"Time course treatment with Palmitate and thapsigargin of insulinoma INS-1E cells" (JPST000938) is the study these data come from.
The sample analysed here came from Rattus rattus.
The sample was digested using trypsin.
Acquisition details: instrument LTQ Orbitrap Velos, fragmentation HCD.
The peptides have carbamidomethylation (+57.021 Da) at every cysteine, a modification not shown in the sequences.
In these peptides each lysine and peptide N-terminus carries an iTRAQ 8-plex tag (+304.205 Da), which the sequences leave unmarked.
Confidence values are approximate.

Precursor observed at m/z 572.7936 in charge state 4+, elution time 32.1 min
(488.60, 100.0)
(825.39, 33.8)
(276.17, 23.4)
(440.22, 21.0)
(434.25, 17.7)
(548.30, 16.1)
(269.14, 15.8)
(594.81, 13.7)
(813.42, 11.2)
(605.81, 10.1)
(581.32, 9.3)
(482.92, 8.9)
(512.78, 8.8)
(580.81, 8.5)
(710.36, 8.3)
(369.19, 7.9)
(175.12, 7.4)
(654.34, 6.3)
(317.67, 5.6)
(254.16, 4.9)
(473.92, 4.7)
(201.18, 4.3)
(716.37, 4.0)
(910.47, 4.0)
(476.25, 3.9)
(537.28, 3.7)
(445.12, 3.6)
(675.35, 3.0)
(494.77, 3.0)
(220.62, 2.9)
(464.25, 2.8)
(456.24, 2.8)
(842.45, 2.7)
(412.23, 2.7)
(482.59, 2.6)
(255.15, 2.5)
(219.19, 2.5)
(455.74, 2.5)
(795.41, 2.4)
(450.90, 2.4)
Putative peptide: EFEDPRDAPPPTRAETR (0.99)
Calculated mass: 2287.1500 Da
Error: -2.0 ppm
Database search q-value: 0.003
Neutral mass: 2287.145 Da
Peak labels: 488.60 y13^3+ | 825.39 b4 | 276.17 y2 | 440.22 int. PRDA | 434.25 b1 | 548.30 y10^2+ | 813.42 y7-NH3 | 605.81 y11^2+ | 512.78 y9^2+ | 710.36 b3 | 369.19 int. DPR | 175.12 y1 | 254.16 int. PR | 716.37 y6-NH3 | 910.47 y8-NH3 | 476.25 y4 | 537.28 int. PRDAP | 675.35 y12-NH3^2+ | 464.25 y8^2+ | 456.24 y12^3+ | 455.74 y8-NH3^2+